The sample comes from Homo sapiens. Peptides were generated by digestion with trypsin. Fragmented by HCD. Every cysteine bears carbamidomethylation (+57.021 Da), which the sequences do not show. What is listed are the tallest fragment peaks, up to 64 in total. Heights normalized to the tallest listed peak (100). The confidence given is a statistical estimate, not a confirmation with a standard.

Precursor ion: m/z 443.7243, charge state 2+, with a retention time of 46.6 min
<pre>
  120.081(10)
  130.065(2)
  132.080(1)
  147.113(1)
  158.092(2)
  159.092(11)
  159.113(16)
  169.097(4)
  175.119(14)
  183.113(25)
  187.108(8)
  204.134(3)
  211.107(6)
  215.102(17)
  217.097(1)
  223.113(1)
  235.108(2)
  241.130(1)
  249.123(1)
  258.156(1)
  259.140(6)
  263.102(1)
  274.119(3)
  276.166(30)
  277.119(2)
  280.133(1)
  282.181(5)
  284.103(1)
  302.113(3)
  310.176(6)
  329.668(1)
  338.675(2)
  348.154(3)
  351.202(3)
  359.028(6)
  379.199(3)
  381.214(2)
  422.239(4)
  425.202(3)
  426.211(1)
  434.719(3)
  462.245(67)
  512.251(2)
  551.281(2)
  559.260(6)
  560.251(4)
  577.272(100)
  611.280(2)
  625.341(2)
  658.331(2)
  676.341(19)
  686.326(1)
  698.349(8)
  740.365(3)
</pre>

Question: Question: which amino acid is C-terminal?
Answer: R = arginine.

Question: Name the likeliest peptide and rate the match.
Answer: [Gln->pyro-Glu]-QVVDWTR
Estimated confidence: 0.99

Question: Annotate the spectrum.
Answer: 158.09 y1-NH3, 159.09 immonium W, 175.12 y1, 183.11 a2, 187.11 int(VD-CO), 211.11 b2, 215.10 int(VD), 258.16 y2-H2O, 259.14 y2-NH3, 274.12 int(DW-CO), 276.17 y2, 280.13 y4-H2O++, 282.18 a3, 302.11 int(DW), 310.18 b3, 329.67 y5-H2O++, 338.68 y5++, 379.20 y6-H2O++, 425.20 b4, 434.72 p-H2O++, 462.25 y3, 559.26 y4-H2O, 560.25 y4-NH3, 577.27 y4, 611.28 b5, 658.33 y5-H2O, 676.34 y5

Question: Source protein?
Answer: CNK3/IPCEF1 fusion protein (CNK3/IPCEF1, G9CGD6), residues 11 to 17; it is shared, with other genes numbering 1.

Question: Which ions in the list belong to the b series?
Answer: b2, b3, b4 and b5.

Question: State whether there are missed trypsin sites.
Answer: The peptide contains none.

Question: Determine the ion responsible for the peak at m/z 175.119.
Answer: The identity of the m/z 175.119 peak is y1: the last residue (R), charge 1+.